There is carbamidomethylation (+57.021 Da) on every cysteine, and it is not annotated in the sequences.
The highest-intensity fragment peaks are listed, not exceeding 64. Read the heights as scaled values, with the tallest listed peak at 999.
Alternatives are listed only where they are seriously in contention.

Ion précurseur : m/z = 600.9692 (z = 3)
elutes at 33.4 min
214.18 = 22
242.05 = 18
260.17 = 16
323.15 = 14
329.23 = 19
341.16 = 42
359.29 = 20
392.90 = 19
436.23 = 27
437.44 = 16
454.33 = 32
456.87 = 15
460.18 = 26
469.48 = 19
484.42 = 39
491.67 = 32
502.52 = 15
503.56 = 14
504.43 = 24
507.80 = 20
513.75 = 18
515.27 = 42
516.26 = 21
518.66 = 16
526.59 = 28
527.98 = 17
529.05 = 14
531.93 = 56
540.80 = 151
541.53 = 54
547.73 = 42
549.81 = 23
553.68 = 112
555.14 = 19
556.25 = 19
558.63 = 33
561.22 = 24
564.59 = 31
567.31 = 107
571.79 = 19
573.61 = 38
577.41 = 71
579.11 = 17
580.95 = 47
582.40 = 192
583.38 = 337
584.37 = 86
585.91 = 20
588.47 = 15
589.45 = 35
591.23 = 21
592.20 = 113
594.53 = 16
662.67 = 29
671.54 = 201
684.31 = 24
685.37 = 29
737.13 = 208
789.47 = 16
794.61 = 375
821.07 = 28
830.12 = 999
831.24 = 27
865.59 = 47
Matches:
1. AAADMENSVQNPAVQKK (99%)
Modifications: none | Molecular formula: C74H125N23O27S | Calculated monoisotopic mass: 1799.8836 Da | Error: +1.2 ppm | Matched intensity: 51% | Precursor neutral mass: 1799.886 Da | Order not fixed by the main ion series: E6-N7, S8-K17
Peaks accounted for: 214.18: b3, 460.18: b5, 484.42: y4-18, 540.80: y10-18(2+), 549.81: y10(2+), 553.68: y15(3+), 671.54: y12(2+), 737.13: y13(2+), 794.61: y14(2+), 830.12: y15(2+), 865.59: y16(2+)

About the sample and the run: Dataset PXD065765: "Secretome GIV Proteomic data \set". The specimen is from Grouper iridovirus. Grouper kidney cells infected with GIV (MOI 0.1, 24 h); supernatant filtered through 0.1 µm, concentrated on 3 kDa centrifugal filters, trypsin digested; label-free LC-MS/MS on LTQ Orbitrap Velos. Conditions of this sample: strain: grouper kidney (GK) cell line; material: culture supernatant (secretome); treatment: Grouper iridovirus infection; dose: MOI 0.1; time: 24 hours post infection; extract: 0.1 µm filtered, 3 kDa concentrated supernatant proteins. Cleaved with trypsin. The spectra come from LTQ Orbitrap Velos, and fragmentation was by CID. Fragment tolerance: 0.5 m/z.